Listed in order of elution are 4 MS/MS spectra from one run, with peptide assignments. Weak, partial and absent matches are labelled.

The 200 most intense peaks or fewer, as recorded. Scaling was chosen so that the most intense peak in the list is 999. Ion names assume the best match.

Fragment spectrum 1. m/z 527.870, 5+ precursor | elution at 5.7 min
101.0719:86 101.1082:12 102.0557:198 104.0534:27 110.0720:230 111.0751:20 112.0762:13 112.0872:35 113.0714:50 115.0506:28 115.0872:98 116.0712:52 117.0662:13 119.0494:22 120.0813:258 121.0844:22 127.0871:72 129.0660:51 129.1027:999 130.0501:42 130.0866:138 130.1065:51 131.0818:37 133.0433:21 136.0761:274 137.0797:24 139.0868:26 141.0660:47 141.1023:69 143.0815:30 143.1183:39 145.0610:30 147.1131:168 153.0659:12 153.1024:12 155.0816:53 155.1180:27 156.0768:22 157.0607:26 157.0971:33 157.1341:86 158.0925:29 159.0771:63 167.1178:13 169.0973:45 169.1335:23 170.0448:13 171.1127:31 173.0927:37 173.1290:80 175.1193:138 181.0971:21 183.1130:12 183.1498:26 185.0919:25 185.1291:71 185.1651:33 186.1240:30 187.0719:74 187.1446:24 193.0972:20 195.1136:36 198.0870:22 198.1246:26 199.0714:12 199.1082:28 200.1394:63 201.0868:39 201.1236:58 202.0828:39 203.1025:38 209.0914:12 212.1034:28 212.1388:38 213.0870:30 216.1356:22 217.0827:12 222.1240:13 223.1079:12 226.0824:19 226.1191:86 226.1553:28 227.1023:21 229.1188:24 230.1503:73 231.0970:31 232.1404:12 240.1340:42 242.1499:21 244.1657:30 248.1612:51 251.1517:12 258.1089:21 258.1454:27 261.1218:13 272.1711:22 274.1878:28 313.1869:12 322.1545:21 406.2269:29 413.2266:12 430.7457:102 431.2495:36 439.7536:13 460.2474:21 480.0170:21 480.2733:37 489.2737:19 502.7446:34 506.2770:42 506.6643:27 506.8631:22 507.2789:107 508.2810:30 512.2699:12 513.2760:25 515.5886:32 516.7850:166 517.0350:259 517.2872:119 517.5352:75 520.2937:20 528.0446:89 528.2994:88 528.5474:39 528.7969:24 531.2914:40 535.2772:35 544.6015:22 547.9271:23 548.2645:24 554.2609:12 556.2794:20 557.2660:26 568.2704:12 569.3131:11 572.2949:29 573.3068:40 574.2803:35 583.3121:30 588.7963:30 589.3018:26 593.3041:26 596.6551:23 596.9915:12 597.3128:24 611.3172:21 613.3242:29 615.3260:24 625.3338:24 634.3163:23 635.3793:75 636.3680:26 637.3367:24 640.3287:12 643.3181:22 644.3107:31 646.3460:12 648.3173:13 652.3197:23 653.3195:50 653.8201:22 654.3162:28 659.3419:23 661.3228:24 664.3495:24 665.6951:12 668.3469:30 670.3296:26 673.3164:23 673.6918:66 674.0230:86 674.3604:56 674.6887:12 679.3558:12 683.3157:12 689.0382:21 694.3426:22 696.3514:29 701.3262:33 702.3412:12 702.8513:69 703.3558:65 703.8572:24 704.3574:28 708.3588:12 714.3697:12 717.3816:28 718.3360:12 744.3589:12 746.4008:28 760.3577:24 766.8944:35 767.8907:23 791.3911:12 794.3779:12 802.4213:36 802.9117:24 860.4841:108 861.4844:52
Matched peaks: immonium Q 101.0719, immonium K 101.1082, immonium E 102.0557, y2-NH3++ 116.0712, y1-H2O+ 129.1027, y1-NH3+ 130.0866, y1-H2O+ iso1 130.1065, y1+ 147.1131, b3-H2O++ 157.0971, b2-H2O+ 212.1388, b2+ 230.1503, y2+ 248.1612, int. GEA 258.1089, b3-H2O+ 313.1869, b6-H2O++ 322.1545, y4+ 406.2269, y8++ 430.7457, y8++ iso1 431.2495, b4+ 460.2474, y5-H2O+ 489.2737, y5+ 507.2789, y5+ iso1 508.2810, y10++ 531.2914, y15+++ 535.2772, b5-H2O+ 556.2794, b5+ 574.2803, y11++ 588.7963, y11++ iso1 589.3018, y17+++ 596.6551, y17+++ iso1 596.9915, y6+ 635.3793, y12-H2O++ 644.3107, y12++ 653.3195, y12++ iso1 653.8201, y12++ iso2 654.3162, b6+ 661.3228, y13-NH3++ 694.3426, y13++ 702.8513, y13++ iso1 703.3558, y13++ iso2 703.8572, y13++ iso3 704.3574, b7+ 718.3360, y7-NH3+ 746.4008, y14++ 766.8944, y15++ 802.4213, y8+ 860.4841, y8+ iso1 861.4844
Peptide call: TKTENSGEALAKVEDSNPQKTSATK at M+1
P(correct): 90%
Modified residues: none
Chemical formula: C108H184N32O44
Order not fixed by the main ion series: T1-K2, T3-E4, A9-L10, S16-N17, P18-Q19, S22-A23

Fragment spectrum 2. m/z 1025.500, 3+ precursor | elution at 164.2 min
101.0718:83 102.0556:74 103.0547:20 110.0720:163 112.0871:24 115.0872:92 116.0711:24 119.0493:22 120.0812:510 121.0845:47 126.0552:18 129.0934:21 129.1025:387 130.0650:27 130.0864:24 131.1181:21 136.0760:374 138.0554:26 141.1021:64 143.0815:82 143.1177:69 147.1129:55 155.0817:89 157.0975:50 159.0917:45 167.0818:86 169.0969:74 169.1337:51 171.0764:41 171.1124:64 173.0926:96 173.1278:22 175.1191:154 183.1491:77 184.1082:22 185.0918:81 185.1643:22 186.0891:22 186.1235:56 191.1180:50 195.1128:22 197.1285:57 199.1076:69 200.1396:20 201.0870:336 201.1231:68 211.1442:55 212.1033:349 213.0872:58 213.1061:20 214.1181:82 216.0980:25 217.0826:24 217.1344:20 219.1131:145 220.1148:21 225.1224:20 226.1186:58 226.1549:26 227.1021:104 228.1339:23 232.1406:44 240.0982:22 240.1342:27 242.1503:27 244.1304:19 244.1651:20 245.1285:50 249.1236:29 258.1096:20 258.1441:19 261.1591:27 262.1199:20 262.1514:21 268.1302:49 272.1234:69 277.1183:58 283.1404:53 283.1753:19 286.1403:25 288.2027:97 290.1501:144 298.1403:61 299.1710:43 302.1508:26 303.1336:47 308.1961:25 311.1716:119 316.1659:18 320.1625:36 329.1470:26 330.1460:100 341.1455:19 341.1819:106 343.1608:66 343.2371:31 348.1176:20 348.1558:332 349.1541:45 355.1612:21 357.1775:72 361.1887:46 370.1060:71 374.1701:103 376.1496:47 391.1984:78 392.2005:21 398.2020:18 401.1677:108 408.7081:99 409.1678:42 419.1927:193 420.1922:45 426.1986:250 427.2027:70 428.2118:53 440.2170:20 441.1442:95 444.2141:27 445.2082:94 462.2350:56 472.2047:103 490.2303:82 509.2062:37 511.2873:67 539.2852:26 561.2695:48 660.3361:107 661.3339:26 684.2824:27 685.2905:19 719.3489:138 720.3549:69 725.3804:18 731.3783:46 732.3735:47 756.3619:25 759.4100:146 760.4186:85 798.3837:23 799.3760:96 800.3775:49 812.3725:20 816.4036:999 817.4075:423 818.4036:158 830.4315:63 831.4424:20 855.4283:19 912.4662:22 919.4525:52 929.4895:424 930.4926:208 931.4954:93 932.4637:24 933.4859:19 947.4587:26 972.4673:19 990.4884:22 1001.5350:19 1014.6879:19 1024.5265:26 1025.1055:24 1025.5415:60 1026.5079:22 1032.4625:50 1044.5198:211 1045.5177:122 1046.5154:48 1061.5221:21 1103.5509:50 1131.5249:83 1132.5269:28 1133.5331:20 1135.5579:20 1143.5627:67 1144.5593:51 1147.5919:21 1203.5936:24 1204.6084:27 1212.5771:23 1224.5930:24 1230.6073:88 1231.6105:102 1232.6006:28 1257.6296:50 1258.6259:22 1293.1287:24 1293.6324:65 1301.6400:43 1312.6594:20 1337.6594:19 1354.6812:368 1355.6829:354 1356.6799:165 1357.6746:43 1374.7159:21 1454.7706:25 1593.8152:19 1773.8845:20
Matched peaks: immonium E 102.0556, immonium R-NH3 112.0871, int. AA-CO 115.0872, immonium F 120.0812, immonium F iso1 121.0845, immonium Y 136.0760, int. AP-CO 141.1021, int. AA 143.0815, int. PS-CO 157.0975, int. PS-H2O 167.0818, int. AP 169.0969, int. VP-CO 169.1337, a2+ 173.0926, y1+ 175.1191, int. LP-CO 183.1491, int. PN-CO 184.1082, int. PS 185.0918, int. KG 186.1235, int. FA-CO 191.1180, int. PP 195.1128, int. VP 197.1285, b2+ 201.0870, int. LP 211.1442, int. PN 212.1033, int. PD 213.0872, int. PN iso1 213.1061, int. NV 214.1181, int. TD 217.0826, int. FA 219.1131, int. FA iso1 220.1148, int. AAP 240.1342, int. DK 244.1304, int. EF-CO 249.1236, y2+ 262.1514, int. PST-H2O 268.1302, int. EF 277.1183, int. PST 286.1403, int. FAA 290.1501, int. LPP 308.1961, int. VPN 311.1716, a3+ 320.1625, int. NVD 329.1470, b3-H2O+ 330.1460, int. PDK 341.1819, b3+ 348.1558, int. APST 357.1775, a4+ 391.1984, a4+ iso1 392.2005, int. PDKG 398.2020, int. PSTD 401.1677, y7++ 408.7081, b4+ 419.1927, b4+ iso1 420.1922, int. PNVD 426.1986, int. PNVD iso1 427.2027, a5+ 462.2350, int. PSTDA 472.2047, b5+ 490.2303, int. PNVDL 539.2852, int. PDKGY 561.2695, int. PDKGYV 660.3361, int. PDKGYV iso1 661.3339, y6+ 719.3489, y6+ iso1 720.3549, y7-NH3+ 799.3760, y7-NH3+ iso1 800.3775, y7+ 816.4036, y7+ iso1 817.4075, y7+ iso2 818.4036, y8-NH3+ 912.4662, y8+ 929.4895, y8+ iso1 930.4926, y8+ iso2 931.4954, y9+ 1044.5198, y9+ iso1 1045.5177, y9+ iso2 1046.5154, y11+ 1257.6296, y11+ iso1 1258.6259, y12-NH3+ 1337.6594, y12+ 1354.6812, y12+ iso1 1355.6829, y12+ iso2 1356.6799, y12+ iso3 1357.6746
Peptide call: AEFAAPSTDAPDKGYVVPNVDLPPLC[Carbamidomethyl]SSR at M+1
P(correct): 90%
Modified residues: carbamidomethylation on C26
Chemical formula: C135H209N35O45S
Order not fixed by the main ion series: A1-E2, P6-V17, N19-V20, P24-S27

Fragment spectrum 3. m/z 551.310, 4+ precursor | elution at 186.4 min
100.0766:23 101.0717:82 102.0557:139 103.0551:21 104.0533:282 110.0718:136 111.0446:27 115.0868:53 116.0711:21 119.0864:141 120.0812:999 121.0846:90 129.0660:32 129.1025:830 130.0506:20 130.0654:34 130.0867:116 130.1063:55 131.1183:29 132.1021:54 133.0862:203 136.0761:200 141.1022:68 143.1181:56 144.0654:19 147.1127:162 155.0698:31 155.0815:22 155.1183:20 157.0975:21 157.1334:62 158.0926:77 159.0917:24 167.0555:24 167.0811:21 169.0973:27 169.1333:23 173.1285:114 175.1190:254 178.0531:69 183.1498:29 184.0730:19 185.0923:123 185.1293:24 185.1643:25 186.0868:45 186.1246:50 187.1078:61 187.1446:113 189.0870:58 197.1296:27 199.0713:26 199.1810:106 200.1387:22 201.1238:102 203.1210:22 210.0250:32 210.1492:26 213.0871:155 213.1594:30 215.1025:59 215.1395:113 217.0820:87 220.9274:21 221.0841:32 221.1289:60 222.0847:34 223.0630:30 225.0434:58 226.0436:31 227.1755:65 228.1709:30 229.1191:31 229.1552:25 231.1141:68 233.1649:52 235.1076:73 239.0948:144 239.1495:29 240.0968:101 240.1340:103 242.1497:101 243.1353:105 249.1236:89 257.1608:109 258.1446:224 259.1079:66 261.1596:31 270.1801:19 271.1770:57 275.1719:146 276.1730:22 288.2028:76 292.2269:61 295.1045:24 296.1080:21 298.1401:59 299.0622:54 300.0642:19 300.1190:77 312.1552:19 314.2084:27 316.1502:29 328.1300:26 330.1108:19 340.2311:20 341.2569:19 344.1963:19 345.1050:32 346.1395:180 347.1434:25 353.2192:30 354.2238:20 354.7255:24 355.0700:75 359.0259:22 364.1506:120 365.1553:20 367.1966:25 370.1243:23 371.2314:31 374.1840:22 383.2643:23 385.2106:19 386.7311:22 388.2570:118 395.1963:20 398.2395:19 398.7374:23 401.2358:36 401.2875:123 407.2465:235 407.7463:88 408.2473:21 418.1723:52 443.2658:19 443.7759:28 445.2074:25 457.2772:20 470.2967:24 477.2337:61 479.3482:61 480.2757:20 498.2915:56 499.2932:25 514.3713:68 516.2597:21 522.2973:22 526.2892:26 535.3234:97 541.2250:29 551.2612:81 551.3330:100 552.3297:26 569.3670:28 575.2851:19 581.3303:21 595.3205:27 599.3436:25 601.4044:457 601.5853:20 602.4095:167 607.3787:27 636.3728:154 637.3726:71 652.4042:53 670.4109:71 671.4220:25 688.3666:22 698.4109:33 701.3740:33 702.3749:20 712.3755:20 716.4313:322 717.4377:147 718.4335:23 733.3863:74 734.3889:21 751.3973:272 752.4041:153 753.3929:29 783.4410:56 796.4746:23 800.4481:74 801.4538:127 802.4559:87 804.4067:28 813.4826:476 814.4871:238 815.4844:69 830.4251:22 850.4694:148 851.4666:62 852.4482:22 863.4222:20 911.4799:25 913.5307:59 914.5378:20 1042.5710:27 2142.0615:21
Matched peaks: immonium E 102.0557, immonium F 120.0812, immonium F iso1 121.0846, y1-NH3+ 158.0926, y1+ 175.1190, b2-H2O+ 240.1340, b2+ 258.1446, y2-NH3+ 271.1770, y2+ 288.2028, int. LDS-H2O 298.1401, int. PDS 300.1190, int. SLL 314.2084, int. LDS 316.1502, int. EFS-H2O 346.1395, int. EFS-H2O iso1 347.1434, int. EKL-H2O 353.2192, int. EFS 364.1506, int. EFS iso1 365.1553, int. EKL 371.2314, y7-H2O++ 398.2395, y3+ 401.2875, y7++ 407.2465, y7++ iso1 407.7463, y7++ iso2 408.2473, int. IEFS 477.2337, y4+ 514.3713, int. PDSLL 526.2892, b10++ 595.3205, y5+ 601.4044, y5+ iso1 602.4095, y6+ 716.4313, y6+ iso1 717.4377, b7+ 800.4481, y7+ 813.4826, y7+ iso1 814.4871, y7+ iso2 815.4844, b8+ 913.5307, b8+ iso1 914.5378, b9+ 1042.5710
Peptide call: KEKLDSVIEFSIPDSLLIR
P(correct): 90%
Modified residues: none
Chemical formula: C100H168N24O31
Order not fixed by the main ion series: K1-E2, K3-V7, S11-I12

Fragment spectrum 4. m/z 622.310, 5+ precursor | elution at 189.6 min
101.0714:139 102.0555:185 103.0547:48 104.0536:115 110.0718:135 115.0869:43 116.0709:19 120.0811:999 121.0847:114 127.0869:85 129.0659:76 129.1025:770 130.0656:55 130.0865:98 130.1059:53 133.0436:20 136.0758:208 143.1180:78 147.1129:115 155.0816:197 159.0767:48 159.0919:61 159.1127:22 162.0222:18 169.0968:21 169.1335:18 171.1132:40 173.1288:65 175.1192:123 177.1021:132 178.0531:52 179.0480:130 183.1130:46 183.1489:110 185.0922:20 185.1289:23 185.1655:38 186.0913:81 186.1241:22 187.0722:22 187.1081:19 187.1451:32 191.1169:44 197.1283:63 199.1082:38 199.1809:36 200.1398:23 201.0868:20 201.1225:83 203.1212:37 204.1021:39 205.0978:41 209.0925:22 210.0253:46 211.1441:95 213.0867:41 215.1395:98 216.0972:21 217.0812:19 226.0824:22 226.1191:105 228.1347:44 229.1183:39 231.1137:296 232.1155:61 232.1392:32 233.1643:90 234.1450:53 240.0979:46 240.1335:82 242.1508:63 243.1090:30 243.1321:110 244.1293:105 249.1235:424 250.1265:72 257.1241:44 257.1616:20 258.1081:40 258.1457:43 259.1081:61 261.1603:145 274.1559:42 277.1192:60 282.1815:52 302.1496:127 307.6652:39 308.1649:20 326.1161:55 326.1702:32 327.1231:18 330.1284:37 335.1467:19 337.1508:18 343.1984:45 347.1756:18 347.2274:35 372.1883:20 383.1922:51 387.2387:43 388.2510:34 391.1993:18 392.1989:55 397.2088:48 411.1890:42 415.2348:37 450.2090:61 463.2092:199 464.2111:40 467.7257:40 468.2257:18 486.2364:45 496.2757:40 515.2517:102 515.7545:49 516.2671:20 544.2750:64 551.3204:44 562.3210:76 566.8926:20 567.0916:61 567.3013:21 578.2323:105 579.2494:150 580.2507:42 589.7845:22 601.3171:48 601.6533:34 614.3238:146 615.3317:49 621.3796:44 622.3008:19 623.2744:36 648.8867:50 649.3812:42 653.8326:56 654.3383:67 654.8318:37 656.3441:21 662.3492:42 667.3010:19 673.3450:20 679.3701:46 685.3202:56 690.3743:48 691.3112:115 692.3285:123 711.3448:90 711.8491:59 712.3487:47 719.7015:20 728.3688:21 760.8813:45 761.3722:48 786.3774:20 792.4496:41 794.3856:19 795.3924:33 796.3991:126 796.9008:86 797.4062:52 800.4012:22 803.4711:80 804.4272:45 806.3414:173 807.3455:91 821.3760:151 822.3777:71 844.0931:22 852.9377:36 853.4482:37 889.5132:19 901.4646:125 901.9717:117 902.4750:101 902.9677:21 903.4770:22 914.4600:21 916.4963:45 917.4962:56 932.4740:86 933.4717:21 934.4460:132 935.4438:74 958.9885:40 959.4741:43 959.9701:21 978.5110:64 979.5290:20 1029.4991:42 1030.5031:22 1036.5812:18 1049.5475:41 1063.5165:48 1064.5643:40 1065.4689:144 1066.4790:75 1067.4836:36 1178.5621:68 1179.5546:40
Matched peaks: immonium Q 101.0714, a1+ 102.0555, immonium M 104.0536, immonium F 120.0811, immonium F iso1 121.0847, immonium C(cam) 133.0436, y1+ 175.1192, a2+ 249.1235, a2+ iso1 250.1265, b2-H2O+ 259.1081, b2+ 277.1192, int. PLA 282.1815, int. FPG 302.1496, int. DPL 326.1702, y2+ 335.1467, y5-H2O++ 337.1508, int. VDK 343.1984, int. N[Deamidated]QK 372.1883, int. DPLA 397.2088, int. PGFL 415.2348, y3+ 463.2092, y3+ iso1 464.2111, y7++ 467.7257, y7++ iso1 468.2257, int. PLAVD 496.2757, int. PGFLE 544.2750, y4+ 578.2323, y9++ 589.7845, y15+++ 601.3171, y15+++ iso1 601.6533, y10++ 653.8326, y10++ iso1 654.3383, b6-H2O+ 673.3450, y5+ 691.3112, y11++ 711.3448, y11++ iso1 711.8491, y11++ iso2 712.3487, y12++ 760.8813, b14++ 794.3856, y13++ 796.3991, y13++ iso1 796.9008, y13++ iso2 797.4062, y6+ 806.3414, y6+ iso1 807.3455, b22+++ 844.0931, y14++ 852.9377, y15++ 901.4646, y15++ iso1 901.9717, y15++ iso2 902.4750, y7+ 934.4460, y7+ iso1 935.4438, y16++ 958.9885, y8+ 1065.4689, y8+ iso1 1066.4790, y8+ iso2 1067.4836, y9+ 1178.5621
Peptide call: EFPGFLEN[Deamidated]QKDPLAVDKIMKDLDQC[Carbamidomethyl]R
P(correct): 55%
Not ruled out: EFPGFLENQ[Deamidated]KDPLAVDKIMKDLDQC[Carbamidomethyl]R 35%; EFPGFLENQKDPLAVDKIMKDLDQC[Carbamidomethyl]R at M+1 5%

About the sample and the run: The sample derives from Homo sapiens. Conditions of this sample: material: peripheral blood mononuclear cells; treatment: untreated control; extract: nuclear proteins; method: Q Exactive LC-MS/MS. Digestion of the proteins employed trypsin. For these spectra the fragmentation method was HCD.